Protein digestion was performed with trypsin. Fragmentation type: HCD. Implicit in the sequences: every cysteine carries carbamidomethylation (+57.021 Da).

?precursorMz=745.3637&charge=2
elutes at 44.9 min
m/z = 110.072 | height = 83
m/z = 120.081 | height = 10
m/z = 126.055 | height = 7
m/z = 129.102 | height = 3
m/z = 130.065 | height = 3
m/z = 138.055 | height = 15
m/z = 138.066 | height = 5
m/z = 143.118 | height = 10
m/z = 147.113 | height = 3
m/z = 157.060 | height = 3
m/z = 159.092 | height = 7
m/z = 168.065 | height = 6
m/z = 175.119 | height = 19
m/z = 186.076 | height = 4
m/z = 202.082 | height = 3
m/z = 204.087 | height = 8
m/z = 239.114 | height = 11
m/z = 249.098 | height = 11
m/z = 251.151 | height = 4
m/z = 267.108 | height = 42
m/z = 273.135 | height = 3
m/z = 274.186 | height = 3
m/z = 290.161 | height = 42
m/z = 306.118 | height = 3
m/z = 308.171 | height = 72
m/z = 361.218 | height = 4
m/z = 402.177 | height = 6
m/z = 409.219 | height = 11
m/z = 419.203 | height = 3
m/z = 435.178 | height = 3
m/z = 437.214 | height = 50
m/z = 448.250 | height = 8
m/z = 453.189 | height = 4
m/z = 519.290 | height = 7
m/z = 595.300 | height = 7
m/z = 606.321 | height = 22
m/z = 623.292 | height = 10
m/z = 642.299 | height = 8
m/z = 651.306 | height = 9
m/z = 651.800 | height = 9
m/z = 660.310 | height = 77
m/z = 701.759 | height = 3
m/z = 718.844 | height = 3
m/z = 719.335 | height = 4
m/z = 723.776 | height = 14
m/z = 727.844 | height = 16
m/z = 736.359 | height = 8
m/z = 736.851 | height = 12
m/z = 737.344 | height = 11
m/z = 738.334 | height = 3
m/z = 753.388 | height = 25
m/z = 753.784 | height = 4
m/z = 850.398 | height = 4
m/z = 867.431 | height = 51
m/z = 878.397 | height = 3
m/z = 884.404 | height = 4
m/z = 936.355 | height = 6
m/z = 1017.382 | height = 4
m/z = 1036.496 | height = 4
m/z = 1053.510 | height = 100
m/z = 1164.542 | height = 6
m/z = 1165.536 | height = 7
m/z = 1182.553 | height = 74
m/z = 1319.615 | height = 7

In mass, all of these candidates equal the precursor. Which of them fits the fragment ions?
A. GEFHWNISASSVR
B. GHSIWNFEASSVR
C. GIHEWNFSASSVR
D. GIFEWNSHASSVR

Answer: C
Matched b and y ions by option: 7 for A, 5 for B, 16 for C and 7 for D.

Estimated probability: 99%
Peak labels: 175.119 -> y1+; 274.186 -> y2+; 361.218 -> y3+; 448.250 -> y4+; 519.290 -> y5+; 606.321 -> y6+; 753.388 -> y7+; 867.431 -> y8+; 1053.510 -> y9+; 1182.553 -> y10+; 1319.615 -> y11+; 660.310 -> y11++; 308.171 -> b3+; 437.214 -> b4+; 623.292 -> b5+; 884.404 -> b7+; 850.398 -> y8-NH3+; 1164.542 -> y10-H2O+; 1165.536 -> y10-NH3+; 651.306 -> y11-H2O++; 651.800 -> y11-NH3++; 290.161 -> b3-H2O+; 419.203 -> b4-H2O+; 143.118 -> a2+; 409.219 -> a4+; 595.300 -> a5+; 736.359 -> precursor-H2O++; 736.851 -> precursor-NH3++; 239.114 -> internal HE-CO; 249.098 -> internal HE-H2O; 251.151 -> internal IH; 267.108 -> internal HE; 435.178 -> internal HEW-H2O; 453.189 -> internal HEW; 110.072 -> imm(H); 120.081 -> imm(F); 159.092 -> imm(W)